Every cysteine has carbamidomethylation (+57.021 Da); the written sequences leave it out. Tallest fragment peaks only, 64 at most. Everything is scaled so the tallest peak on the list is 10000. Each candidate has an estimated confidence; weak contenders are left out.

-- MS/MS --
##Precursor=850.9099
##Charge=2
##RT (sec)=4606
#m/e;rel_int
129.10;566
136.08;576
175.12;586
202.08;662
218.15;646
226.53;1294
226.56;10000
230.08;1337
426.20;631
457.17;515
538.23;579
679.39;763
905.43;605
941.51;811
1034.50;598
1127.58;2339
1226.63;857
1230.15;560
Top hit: DNTGSVGEYVANYIAK
Chance of being right: 90%
PTMs: none; Elemental formula: C74H113N19O27; Calculated monoisotopic mass: 1699.8053 Da; Backbone bonds with an ion: 6 of 15; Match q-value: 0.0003; Source protein: Glucosamine-6-phosphate isomerase (FOMPIDRAFT_1031964, S8E2D5); Protein positions: 7-22
Labelled peaks: 1127.58 [y10], 230.08 [b2], 1226.63 [y11], 941.51 [y8], 679.39 [y6], 202.08 [a2], 218.15 [y2], 136.08 [immonium Y], 129.10 [y1-H2O], 457.17 [b5-H2O]

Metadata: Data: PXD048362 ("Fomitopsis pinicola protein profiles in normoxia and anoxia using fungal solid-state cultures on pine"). The sample analysed here came from Fomitopsis pinicola. Digestion was done with trypsin. Instrument of acquisition: Orbitrap Exploris 480.